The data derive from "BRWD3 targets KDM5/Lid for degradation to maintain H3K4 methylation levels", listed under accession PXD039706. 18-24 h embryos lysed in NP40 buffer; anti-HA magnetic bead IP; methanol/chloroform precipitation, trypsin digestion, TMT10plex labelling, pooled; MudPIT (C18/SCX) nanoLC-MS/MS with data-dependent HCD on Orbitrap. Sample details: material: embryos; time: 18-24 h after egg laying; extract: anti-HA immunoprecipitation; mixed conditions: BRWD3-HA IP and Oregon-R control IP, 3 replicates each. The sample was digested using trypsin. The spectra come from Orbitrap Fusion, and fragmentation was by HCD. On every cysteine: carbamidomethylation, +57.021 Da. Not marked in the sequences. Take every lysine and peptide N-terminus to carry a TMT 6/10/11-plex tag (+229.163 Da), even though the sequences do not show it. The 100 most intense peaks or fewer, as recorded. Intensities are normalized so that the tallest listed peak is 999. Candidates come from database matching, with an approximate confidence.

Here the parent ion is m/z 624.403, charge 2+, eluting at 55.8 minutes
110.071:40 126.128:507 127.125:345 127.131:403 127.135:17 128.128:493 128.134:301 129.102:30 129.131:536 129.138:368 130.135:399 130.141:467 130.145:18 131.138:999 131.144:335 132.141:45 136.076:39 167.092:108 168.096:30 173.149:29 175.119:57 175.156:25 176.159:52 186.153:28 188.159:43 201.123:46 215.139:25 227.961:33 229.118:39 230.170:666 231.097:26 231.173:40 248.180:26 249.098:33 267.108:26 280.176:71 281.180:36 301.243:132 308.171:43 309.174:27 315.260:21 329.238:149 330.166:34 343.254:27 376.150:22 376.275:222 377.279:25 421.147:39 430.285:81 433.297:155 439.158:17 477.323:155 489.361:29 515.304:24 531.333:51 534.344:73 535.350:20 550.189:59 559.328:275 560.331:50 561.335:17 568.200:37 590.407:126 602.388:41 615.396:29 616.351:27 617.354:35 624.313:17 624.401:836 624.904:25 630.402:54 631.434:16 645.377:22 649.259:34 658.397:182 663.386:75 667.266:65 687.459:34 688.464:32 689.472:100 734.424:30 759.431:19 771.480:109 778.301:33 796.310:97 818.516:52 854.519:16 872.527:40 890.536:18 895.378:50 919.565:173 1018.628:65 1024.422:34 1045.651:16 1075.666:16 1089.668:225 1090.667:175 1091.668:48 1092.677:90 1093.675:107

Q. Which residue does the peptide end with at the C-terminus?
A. Lysine [K].

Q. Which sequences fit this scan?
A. VTEVITK (98%)

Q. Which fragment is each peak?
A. 131.138 -> reporter ion | 624.401 -> precursor^2 | 230.170 -> cleaved tag | 129.131 -> reporter ion | 126.128 -> reporter ion | 128.128 -> reporter ion | 130.141 -> reporter ion | 127.131 -> reporter ion | 130.135 -> reporter ion | 129.138 -> reporter ion | 127.125 -> reporter ion | 131.144 -> reporter ion | 128.134 -> reporter ion | 559.328 -> b3 | 376.275 -> y1 | 658.397 -> b4 | 919.565 -> y6 | 477.323 -> y2 | 329.238 -> b1 | 301.243 -> a1 | 590.407 -> y3 | 771.480 -> b5 | 689.472 -> y4 | 430.285 -> b2 | 630.402 -> a4 | 818.516 -> y5 | 531.333 -> a3 | 560.331 -> b3+i | 132.141 -> reporter ion+i | 231.173 -> cleaved tag+i | 872.527 -> b6 | 330.166 -> int(TEV) | 615.396 -> precursor-H2O^2 | 624.904 -> precursor^2+i | 377.279 -> y1+i | 130.145 -> reporter ion | 561.335 -> b3+2i | 127.135 -> reporter ion | 854.519 -> b6-H2O

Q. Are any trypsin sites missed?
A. No, none.

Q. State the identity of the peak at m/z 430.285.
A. The identity of the m/z 430.285 peak is b2: the first 2 residues (VT), charge 1+.

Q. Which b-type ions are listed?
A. b1, b2, b3, b4, b5 and b6.

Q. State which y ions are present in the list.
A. y1, y2, y3, y4, y5 and y6.